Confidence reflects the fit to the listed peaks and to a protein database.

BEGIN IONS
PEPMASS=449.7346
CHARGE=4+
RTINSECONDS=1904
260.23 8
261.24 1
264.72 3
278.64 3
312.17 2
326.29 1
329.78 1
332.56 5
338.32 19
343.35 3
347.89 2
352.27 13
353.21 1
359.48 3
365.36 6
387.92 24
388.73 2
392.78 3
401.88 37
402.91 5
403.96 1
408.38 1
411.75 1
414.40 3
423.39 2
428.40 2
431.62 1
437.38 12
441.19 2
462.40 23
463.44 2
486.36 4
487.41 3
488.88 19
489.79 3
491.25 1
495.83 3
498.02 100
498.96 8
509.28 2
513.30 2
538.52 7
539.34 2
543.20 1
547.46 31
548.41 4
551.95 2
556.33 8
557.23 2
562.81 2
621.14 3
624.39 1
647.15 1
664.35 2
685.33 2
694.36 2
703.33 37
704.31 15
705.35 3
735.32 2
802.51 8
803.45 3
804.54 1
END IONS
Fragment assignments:
260.23	y2
486.36	y4
462.40	y8^2
498.02	y9^2
547.46	y10^2
621.14	y11^2
556.33	b5
278.64	b5^2
703.33	b6
352.27	b6^2
401.88	b7^2
437.38	b8^2
488.88	y9-H2O^2
557.23	b5+i
Peptide: SSHPFFVATQAHPELK, firm, 99%
Calculated mass: 1794.9053 Da | Explained intensity: 63% | Bonds covered: 6 of 15 | Protein: CTP synthase (pyrG, U1GHT5) | Location: 498-513 | Protein's organism: Cutibacterium granulosum | Measured neutral mass: 1794.909 Da | Order not fixed by the main ion series: S1-F5, T9-H12, P13-E14, L15-K16

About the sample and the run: Taxonomy: Cutibacterium granulosum DSM 20700. Digestion protease: trypsin. Instrument: Orbitrap Fusion Lumos; fragmentation: CID. Fragment masses are of low resolution, good to about 0.5 m/z.